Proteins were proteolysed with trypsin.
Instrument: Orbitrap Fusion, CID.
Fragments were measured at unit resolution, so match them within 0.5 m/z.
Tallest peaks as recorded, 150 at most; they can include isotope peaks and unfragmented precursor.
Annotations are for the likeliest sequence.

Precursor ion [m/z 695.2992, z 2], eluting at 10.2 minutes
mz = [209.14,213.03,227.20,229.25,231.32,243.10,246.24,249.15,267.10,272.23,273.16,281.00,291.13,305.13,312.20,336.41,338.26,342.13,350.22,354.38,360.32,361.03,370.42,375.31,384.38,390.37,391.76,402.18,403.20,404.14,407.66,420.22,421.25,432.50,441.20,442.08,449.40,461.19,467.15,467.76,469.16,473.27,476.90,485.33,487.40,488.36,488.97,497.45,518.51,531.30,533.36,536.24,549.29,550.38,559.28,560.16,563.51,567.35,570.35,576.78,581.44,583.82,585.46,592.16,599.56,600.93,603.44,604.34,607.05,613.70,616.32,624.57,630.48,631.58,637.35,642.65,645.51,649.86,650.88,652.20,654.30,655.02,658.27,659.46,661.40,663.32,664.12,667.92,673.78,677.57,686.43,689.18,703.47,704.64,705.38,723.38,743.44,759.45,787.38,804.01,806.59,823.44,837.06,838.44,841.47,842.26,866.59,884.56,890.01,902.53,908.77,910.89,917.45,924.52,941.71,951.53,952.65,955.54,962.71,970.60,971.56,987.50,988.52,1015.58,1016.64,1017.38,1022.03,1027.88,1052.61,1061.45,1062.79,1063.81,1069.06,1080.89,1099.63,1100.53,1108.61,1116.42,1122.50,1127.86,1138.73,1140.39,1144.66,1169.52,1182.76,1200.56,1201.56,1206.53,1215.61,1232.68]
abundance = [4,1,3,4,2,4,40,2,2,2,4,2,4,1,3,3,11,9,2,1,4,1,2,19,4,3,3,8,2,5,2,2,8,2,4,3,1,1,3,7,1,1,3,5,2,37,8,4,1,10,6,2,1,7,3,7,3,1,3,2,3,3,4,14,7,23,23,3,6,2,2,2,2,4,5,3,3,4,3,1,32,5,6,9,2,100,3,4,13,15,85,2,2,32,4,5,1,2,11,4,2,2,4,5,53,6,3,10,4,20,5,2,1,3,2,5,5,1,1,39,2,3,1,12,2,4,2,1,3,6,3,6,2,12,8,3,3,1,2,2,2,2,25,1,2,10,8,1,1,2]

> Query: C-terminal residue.
Arginine, i.e. R.

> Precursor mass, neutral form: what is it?
Multiplying (m/z − 1.00728) by 2 gives a neutral mass of 1388.584 Da.

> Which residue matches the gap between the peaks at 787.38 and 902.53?
The residue matching the gap of 115.15 is aspartate (D), residue mass 115.03.

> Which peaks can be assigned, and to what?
[(246.24, "y2"), (375.31, "y3"), (488.36, "y4"), (603.44, "y5"), (704.64, "y6"), (841.47, "y7"), (421.25, "y7^2"), (970.60, "y8"), (1099.63, "y9"), (1200.56, "y10"), (600.93, "y10^2"), (291.13, "b2"), (420.22, "b3"), (787.38, "b6"), (902.53, "b7"), (1015.58, "b8"), (1144.66, "b9"), (229.25, "y2-NH3"), (585.46, "y5-H2O"), (952.65, "y8-H2O"), (592.16, "y10-H2O^2"), (273.16, "b2-H2O"), (402.18, "b3-H2O"), (531.30, "b4-H2O"), (884.56, "b7-H2O"), (403.20, "b3-H2O 13C"), (604.34, "y5 13C"), (971.56, "y8 13C"), (1016.64, "b8 13C"), (1100.53, "y9 13C"), (1201.56, "y10 13C")]

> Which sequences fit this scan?
(+42.01)-M(+15.99)TEEHTDLEAR, probability 0.99

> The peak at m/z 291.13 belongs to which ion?
Peak at m/z 291.13, assigned b2: the first 2 residues (MT), charge 1+.

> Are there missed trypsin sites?
No missed cleavages.

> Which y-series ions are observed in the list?
y2, y3, y4, y5, y6, y7, y8, y9 and y10.